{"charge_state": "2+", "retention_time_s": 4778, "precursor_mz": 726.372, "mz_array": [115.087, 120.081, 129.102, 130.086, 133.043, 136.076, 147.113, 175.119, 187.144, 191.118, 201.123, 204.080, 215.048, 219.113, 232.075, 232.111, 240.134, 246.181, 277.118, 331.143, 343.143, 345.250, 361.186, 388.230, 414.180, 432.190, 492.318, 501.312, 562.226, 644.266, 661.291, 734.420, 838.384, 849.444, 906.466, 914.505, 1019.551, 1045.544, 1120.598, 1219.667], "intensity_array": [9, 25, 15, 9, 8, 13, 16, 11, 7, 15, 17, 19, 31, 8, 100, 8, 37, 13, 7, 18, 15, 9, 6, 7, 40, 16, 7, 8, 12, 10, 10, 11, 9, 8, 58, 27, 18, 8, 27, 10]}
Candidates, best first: {"AFSTMGEQVINVR": "90%"}
Elemental formula: C62H102N18O20S; Bond coverage: 6 of 12; Protein match: tRNA selenocysteine 1-associated protein 1 (LOC127372021, A0A8P4KSM6); Residues: 21-33; Taxon: Dicentrarchus labrax; Order not fixed by the main ion series: A1-F2, S3-T4, G6-V9, N11-V12
Fragment ions: 120.08 immonium F | 175.12 y1 | 191.12 a2 | 219.11 b2 | 388.23 y3 | 501.31 y4 | 914.51 y8 | 1045.54 y9
Another precursor seems to contribute: AC[Carbamidomethyl]VTIGDQNFVVK (2+), giving 147.11 y1 | 232.08 b2 | 246.18 y2 | 331.14 b3 | 345.25 y3 | 432.19 b4 | 492.32 y4 | 734.42 y6 | 849.44 y7 | 906.47 y8 | 1019.55 y9 | 1120.60 y10 | 1219.67 y11

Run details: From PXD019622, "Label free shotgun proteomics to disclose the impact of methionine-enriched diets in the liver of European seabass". Organism of origin: Dicentrarchus labrax. The sample: material: liver; time: 85 days of feeding. The enzyme used for digestion was trypsin. Run on Q Exactive.